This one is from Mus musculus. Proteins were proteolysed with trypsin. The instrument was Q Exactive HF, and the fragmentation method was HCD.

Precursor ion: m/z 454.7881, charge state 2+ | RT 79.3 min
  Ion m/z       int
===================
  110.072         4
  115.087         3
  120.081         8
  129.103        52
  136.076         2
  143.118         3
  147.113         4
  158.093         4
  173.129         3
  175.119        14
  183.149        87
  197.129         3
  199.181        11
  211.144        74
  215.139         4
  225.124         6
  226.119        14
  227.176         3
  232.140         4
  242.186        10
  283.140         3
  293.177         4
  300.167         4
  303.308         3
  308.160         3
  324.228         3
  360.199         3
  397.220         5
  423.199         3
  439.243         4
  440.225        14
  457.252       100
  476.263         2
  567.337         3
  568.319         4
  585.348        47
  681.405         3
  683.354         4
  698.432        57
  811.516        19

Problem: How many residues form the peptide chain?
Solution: The peptide is 8 residues long.

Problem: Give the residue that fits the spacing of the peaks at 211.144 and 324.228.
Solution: The two peaks differ by 113.084; this matches leucine or isoleucine (L/I), residue mass 113.084.

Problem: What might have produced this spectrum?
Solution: PLIKPQGR
Reliability: 99%
Not ruled out: nothing close

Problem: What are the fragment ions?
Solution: y1 +R = 175.119, y2 +G = 232.140, y3 +Q = 360.199, y4 +P = 457.252, y5 +K = 585.348, y5(2+) = 293.177, y6 +I = 698.432, y7 +L = 811.516, b2 +PL = 211.144, b3 +I = 324.228, y1-NH3 = 158.093, y4-H2O = 439.243, y4-NH3 = 440.225, y5-NH3 = 568.319, y6-NH3 = 681.405, a2 = 183.149, internal LI-CO = 199.181, internal PQ = 226.119, internal LI = 227.176, internal IK = 242.186, internal PQG = 283.140

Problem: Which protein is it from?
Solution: Carbonyl reductase [NADPH] 1 (Cbr1, P48758), residues 127 to 134 (other genes whose proteins hold it: 1).